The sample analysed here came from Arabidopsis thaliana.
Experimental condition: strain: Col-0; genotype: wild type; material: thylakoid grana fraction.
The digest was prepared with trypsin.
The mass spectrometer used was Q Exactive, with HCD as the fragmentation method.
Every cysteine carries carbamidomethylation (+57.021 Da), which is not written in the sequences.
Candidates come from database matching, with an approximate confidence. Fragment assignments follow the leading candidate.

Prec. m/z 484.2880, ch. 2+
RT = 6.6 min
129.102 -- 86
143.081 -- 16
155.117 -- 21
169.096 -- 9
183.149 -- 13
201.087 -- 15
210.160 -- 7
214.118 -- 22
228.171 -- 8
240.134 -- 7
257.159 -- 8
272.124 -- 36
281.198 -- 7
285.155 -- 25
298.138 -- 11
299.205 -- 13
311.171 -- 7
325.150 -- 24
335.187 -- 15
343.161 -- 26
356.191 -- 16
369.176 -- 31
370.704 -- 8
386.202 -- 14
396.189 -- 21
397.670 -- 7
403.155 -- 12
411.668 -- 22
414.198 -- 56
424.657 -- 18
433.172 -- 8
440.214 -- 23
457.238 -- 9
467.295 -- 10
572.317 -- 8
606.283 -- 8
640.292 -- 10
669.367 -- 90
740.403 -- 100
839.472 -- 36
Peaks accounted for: 210.160 -> b2-H2O+; 228.171 -> b2+; 240.134 -> APA internal; 281.198 -> b3-H2O+; 299.205 -> b3+; 335.187 -> y6++; 370.704 -> y7++; 467.295 -> b5+; 572.317 -> y5+; 669.367 -> y6+; 740.403 -> y7+; 839.472 -> y8+
Assignment: KVAPATQPR
Confidence: 0.99
PTMs: none
Theoretical neutral mass: 966.5611 Da
Mass error: +0.4 ppm
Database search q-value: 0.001
Observed mass: 966.561 Da
Cleavage: one end was not made by the enzyme
Order not shown by the fragments: T6-R9